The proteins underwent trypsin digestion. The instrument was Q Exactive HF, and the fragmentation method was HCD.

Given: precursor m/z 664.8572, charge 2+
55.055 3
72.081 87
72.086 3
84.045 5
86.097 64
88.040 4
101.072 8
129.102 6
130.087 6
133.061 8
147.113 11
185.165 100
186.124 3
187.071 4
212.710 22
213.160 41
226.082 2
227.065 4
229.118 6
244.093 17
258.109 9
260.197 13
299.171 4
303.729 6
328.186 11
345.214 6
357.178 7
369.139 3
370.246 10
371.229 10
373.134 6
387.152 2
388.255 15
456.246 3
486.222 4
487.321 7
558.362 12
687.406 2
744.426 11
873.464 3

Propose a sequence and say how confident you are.
VLDQEGEAVQLK (99%)

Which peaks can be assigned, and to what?
* 185.165 = a(2)
* 72.081 = immonium V
* 86.097 = immonium L/I
* 213.160 = b(2)
* 244.093 = internal-DQ
* 388.255 = y(3)
* 260.197 = y(2)
* 558.362 = y(5)
* 744.426 = y(7)
* 328.186 = b(3)
* 147.113 = y(1)
* 370.246 = y(3)-H2O
* 371.229 = y(3)-NH3
* 258.109 = internal-QE
* 101.072 = immonium Q
* 487.321 = y(4)
* 357.178 = internal-LDQ
* 129.102 = y(1)-H2O
* 373.134 = internal-DQE
* 229.118 = internal-LD
* 130.087 = y(1)-NH3
* 84.045 = immonium E-H2O
* 299.171 = internal-AVQ
* 88.040 = immonium D
* 486.222 = internal-LDQE
* 187.071 = internal-EG
* 873.464 = y(8)
* 456.246 = b(4)
* 687.406 = y(6)
* 387.152 = internal-EGEA

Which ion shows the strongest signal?
You are looking at a(2) at m/z 185.165, which corresponds to the first 2 residues (VL), charge 1+, minus CO.